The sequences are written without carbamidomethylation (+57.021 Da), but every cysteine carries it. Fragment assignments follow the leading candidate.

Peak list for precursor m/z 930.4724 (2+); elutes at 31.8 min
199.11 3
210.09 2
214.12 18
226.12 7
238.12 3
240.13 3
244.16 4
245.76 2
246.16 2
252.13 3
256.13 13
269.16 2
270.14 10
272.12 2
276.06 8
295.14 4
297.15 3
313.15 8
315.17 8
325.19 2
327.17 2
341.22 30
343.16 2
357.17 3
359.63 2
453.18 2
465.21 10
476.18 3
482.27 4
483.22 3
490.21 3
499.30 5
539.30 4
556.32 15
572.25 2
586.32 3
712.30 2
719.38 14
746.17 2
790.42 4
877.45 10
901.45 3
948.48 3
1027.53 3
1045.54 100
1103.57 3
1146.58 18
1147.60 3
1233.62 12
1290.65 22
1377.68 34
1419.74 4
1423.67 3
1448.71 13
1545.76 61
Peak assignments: 246.16 -> y2 +AR, 499.30 -> y5 +PGV, 556.32 -> y6 +G, 719.38 -> y7 +Y, 790.42 -> y8 +A, 877.45 -> y9 +S, 948.48 -> y10 +A, 1045.54 -> y11 +P, 1146.58 -> y12 +T, 1233.62 -> y13 +S, 1290.65 -> y14 +G, 1377.68 -> y15 +S, 1448.71 -> y16 +A, 1545.76 -> y17 +P, 214.12 -> b3 +AAA, 315.17 -> b4 +T, 482.27 -> y5-NH3, 539.30 -> y6-NH3, 1027.53 -> y11-H2O, 297.15 -> b4-H2O, 199.11 -> internal TP, 238.12 -> internal PAS-H2O, 252.13 -> internal ATP-H2O, 256.13 -> internal PAS, 270.14 -> internal ATP, 313.15 -> internal PASG, 325.19 -> internal PGVA, 327.17 -> internal PASA, 343.16 -> internal GSTP, 357.17 -> internal TPAS
Proposed sequence: AAATPASGSTPASAYGPGVAR
Confidence: highly likely, 90%
Precursor error: +6.9 ppm
Explained intensity: 78%
Bond coverage: 15 of 20
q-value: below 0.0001
Protein match: Uncharacterized protein (LMXM_26_1190, E9AY98)
Location: 1324-1344
Organism: Leishmania mexicana
Observed mass: 1858.930 Da
Order taken from the database: P17-V19, A20-R21

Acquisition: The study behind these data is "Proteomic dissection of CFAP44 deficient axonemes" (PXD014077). Sample origin: Leishmania mexicana MHOM/GT/2001/U1103. Experimental condition: strain: MHOM/GT/2001/U1103 Cas9 T7; material: flagellar skeletons (axonemes) of promastigotes; genotype: parental (Cas9 T7); extract: detergent- and salt-insoluble flagellar skeleton fraction. Digestion protease: trypsin. Instrument: Q Exactive; fragmentation: HCD.